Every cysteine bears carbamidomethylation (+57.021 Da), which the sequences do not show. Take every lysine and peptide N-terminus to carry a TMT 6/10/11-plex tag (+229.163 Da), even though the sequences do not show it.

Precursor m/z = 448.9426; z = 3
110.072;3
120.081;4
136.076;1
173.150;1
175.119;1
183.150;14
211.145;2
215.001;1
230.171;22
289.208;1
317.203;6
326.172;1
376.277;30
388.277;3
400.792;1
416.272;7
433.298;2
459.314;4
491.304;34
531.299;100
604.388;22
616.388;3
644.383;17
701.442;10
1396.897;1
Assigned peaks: 376.277 = y1+ | 491.304 = y2+ | 604.388 = y3+ | 531.299 = b3+ | 183.150 = int. PL-CO | 211.145 = int. PL | 230.171 = whole tag
Proposed sequence: TAEPLLDK, probability 0.85 or TAELPLDK, probability 0.10
Two adjacent residues could be the other way round.
Formula: C55[13C]8H107N11[15N]2O18; Share of listed intensity explained: 77%; Taxon: Homo sapiens

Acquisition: This sample is of Homo sapiens origin. Recorded for this sample: strain: iPSC line with NKX2-1 GFP and SFTPC tdTomato reporters; material: iPSC-derived alveolar epithelial type 2 cells; genotype: doxycycline-inducible KRAS G12D in AAVS1; extract: whole proteome; tmt mix: doxycycline vs vehicle. The peptides result from digestion with trypsin. The instrument used was Q Exactive HF-X. The software merged each recognised isotope cluster into one peak at charge 1.